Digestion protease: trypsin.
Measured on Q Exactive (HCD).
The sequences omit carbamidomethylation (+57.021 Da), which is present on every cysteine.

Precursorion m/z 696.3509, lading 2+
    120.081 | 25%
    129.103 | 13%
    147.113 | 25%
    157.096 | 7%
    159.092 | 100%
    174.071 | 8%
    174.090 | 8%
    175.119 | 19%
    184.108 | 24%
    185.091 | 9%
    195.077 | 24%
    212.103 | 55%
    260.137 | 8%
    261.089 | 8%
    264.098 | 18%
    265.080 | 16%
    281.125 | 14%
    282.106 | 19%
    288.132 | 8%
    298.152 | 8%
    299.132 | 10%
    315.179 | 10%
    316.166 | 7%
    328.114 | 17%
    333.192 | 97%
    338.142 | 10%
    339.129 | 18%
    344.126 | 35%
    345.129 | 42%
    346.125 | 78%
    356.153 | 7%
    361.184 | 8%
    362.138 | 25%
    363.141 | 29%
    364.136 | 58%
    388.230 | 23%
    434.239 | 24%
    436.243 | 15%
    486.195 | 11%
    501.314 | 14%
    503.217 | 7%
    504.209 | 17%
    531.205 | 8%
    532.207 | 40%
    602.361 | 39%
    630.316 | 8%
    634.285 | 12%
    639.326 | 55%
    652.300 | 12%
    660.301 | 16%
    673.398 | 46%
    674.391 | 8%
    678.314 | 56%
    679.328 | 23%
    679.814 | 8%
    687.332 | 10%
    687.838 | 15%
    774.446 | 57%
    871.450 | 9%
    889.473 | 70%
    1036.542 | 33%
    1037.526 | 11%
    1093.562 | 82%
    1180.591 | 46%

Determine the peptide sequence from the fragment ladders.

The precursor appears at m/z 696.3509 with charge 2+; its neutral mass is 1390.687 Da.

y ions read from the C-terminal end; the starting point is water plus a proton (19.018):
y1 175.119: +156.101 = R
y3 388.230: +213.111 = possibly G + R, or N + V (order not shown)
y4 501.314: +113.084 = L/I
y5 602.361: +101.047 = T
y6 673.398: +71.037 = A
y7 774.446: +101.048 = T
y8 889.473: +115.027 = D
y9 1036.542: +147.069 = F
y10 1093.562: +57.020 = G
y11 1180.591: +87.029 = S
The last y ion falls 211.10 short of MH+, which corresponds to possibly N + P (order not shown)

With a proton (1.007) as the starting point, the b ladder from the N-terminus reads:
b2 212.103: +211.096 = possibly N + P (order not shown)
b3 299.132: +87.029 = S
b4 356.153: +57.021 = G

So far the sequence reads {211.096}SGFDTATL{213.111}R, with masses in place of the unread parts. I and L are not distinguished.

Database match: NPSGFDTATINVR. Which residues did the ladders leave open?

211.096: NP, 211.096 by calculation
213.111: NV, 213.111 by calculation
Its calculated mass is 1390.684 Da, and the precursor gives 1390.687.

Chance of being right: 99%
Explained peaks: 175.119 (y1) | 388.230 (y3) | 501.314 (y4) | 602.361 (y5) | 673.398 (y6) | 774.446 (y7) | 889.473 (y8) | 1036.542 (y9) | 1093.562 (y10) | 1180.591 (y11) | 639.326 (y12(2+)) | 212.103 (b2) | 299.132 (b3) | 356.153 (b4) | 630.316 (y12-H2O(2+)) | 195.077 (b2-NH3) | 281.125 (b3-H2O) | 282.106 (b3-NH3) | 338.142 (b4-H2O) | 339.129 (b4-NH3) | 486.195 (b5-NH3) | 184.108 (a2) | 687.838 (precursor-NH3(2+)) | 157.096 (int PS-CO) | 185.091 (int PS) | 504.209 (int PSGFD) | 120.081 (immonium F)